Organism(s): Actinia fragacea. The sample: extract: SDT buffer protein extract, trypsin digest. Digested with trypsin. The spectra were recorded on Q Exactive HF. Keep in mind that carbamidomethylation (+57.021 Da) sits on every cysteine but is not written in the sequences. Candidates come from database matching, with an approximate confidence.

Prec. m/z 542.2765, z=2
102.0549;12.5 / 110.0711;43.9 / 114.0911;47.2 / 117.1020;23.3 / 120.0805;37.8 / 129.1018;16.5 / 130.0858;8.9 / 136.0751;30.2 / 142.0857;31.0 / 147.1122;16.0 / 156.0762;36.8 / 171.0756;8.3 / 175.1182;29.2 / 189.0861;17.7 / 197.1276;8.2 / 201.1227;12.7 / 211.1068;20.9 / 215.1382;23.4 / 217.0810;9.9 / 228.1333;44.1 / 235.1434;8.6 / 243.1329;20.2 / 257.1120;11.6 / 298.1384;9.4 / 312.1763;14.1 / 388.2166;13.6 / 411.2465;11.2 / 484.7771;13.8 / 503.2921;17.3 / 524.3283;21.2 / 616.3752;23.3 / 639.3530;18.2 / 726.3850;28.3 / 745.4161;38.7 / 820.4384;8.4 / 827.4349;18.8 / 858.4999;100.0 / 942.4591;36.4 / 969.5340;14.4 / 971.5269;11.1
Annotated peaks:
* 110.07 = Imm-H
* 114.09 = a1
* 142.09 = b1
* 175.12 = y1
* 257.11 = b2
* 312.18 = y2
* 411.25 = y3
* 524.33 = y4
* 639.35 = y5
* 726.39 = y6
* 827.43 = y7
* 942.46 = y8
Matches:
1. [+42.0106]-VDTSDLVHR	99%
Molecular formula: C45H74N14O17; Explained intensity: 34%; Bonds covered: 8 of 8; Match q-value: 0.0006; Observed mass: 1082.538 Da; Stretches of unproven order: none